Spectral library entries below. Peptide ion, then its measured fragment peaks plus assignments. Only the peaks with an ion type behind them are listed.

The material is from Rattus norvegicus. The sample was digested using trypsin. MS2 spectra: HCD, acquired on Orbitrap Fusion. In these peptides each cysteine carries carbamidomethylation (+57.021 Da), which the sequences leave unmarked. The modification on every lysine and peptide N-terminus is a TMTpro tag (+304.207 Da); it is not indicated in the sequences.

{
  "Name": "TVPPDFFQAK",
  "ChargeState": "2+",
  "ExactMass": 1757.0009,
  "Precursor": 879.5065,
  "data": [[120.081, 68, "imm. F"], [213.087, 37, "internal PD"], [305.214, 289, "tag ion"], [310.140, 109, "internal PPD"], [360.155, 39, "internal PDF"], [378.267, 116, "a1"], [406.262, 999, "b1"], [433.309, 44, "y1-18"], [451.320, 457, "y1"], [457.208, 111, "internal PPDF"], [477.335, 233, "a2"], [487.320, 208, "b2-18"], [505.330, 764, "b2"], [522.357, 275, "y2"], [604.277, 83, "internal PPDFF"], [627.346, 370, "y8(2+)"], [633.390, 58, "y3-17"], [650.416, 140, "y3"], [732.335, 140, "internal PPDFFQ"], [797.484, 104, "y4"], [814.463, 131, "b5"], [944.552, 174, "y5"], [961.532, 46, "b6"], [1059.580, 58, "y6"], [1108.602, 60, "b7"], [1156.632, 177, "y7"], [1236.661, 43, "b8"], [1253.685, 579, "y8"], [1352.753, 34, "y9"]]
}
Match probability: 99%

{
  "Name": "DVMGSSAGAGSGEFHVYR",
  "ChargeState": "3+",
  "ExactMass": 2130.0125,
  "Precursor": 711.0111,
  "data": [[120.081, 116, "imm. F"], [136.076, 171, "imm. Y"], [175.119, 280, "y1"], [216.098, 66, "internal SAG"], [287.658, 102, "y4(2+)"], [305.214, 119, "tag ion"], [338.182, 244, "y2"], [361.192, 84, "y5(2+)"], [420.241, 425, "b1"], [437.250, 179, "y3"], [454.225, 59, "y7(2+)"], [491.314, 84, "a2"], [519.309, 999, "b2"], [526.251, 81, "y9(2+)"], [574.309, 213, "y4"], [650.350, 512, "b3"], [707.371, 412, "b4"], [721.378, 234, "y5"], [766.408, 51, "a5"], [776.393, 195, "b5-18"], [794.403, 188, "b5"], [850.420, 59, "y6"], [863.425, 231, "b6-18"], [881.435, 88, "b6"], [907.441, 202, "y7"], [952.472, 54, "b7"], [994.473, 151, "y8"], [1009.494, 66, "b8"], [1051.495, 492, "y9"], [1122.532, 130, "y10"], [1179.553, 368, "y11"], [1250.591, 72, "y12"]]
}
Match probability: 99%

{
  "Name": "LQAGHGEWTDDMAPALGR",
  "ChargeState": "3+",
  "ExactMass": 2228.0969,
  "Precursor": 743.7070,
  "data": [[141.102, 132, "internal AP-28"], [159.092, 165, "imm. W"], [167.093, 148, "internal GH-28"], [169.097, 246, "internal AP"], [175.119, 234, "y1"], [195.088, 143, "internal GH"], [232.141, 80, "y2"], [305.214, 343, "tag ion"], [328.198, 86, "y3-17"], [390.303, 84, "a1"], [406.241, 544, "b5(2+)"], [416.261, 84, "y4"], [418.298, 362, "b1"], [434.752, 713, "b6(2+)"], [496.288, 181, "y5-17"], [499.273, 731, "b7(2+)"], [513.314, 545, "y5"], [546.357, 260, "b2"], [584.351, 252, "y6"], [617.394, 347, "b3"], [674.415, 999, "b4"], [715.391, 750, "y7"], [757.862, 268, "b11(2+)"], [811.476, 101, "b5"], [830.419, 383, "y8"], [945.445, 311, "y9"], [1046.493, 468, "y10"], [1232.572, 264, "y11"], [1361.616, 94, "y12"], [1418.636, 259, "y13"]]
}
Match probability: 99%